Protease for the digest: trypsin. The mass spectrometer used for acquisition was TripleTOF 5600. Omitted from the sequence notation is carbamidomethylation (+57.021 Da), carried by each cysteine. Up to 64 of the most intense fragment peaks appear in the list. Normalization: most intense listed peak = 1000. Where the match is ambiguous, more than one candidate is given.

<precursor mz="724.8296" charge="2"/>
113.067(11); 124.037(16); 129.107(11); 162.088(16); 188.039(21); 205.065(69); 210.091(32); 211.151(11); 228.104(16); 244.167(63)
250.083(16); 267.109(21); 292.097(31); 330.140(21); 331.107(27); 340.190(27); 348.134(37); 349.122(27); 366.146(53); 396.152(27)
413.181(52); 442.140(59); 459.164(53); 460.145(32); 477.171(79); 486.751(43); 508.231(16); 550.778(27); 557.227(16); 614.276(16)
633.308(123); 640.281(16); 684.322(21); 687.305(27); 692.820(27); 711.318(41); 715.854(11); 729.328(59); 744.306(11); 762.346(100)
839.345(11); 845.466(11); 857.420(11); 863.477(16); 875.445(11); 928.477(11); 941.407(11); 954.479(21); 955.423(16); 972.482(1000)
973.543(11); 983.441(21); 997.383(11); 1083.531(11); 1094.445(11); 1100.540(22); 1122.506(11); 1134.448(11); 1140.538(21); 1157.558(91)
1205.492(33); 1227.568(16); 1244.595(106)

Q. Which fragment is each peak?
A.
244.17 y2
633.31 y6
762.35 y7
875.45 y8
972.48 y9
486.75 y9^2
1100.54 y10
550.78 y10^2
1157.56 y11
1244.60 y12
205.07 b2
292.10 b3
349.12 b4
477.17 b5
687.31 b7
1134.45 b11
1205.49 b12
857.42 y8-18
954.48 y9-18
1083.53 y10-17
1140.54 y11-17
1227.57 y12-17
614.28 y12-17^2
331.11 b4-18
413.18 b5-64
459.16 b5-18
460.15 b5-17
340.19 internal-PLE

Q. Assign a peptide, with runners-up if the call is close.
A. GM[+15.9949]SGQPLEGCTAPK - 0.99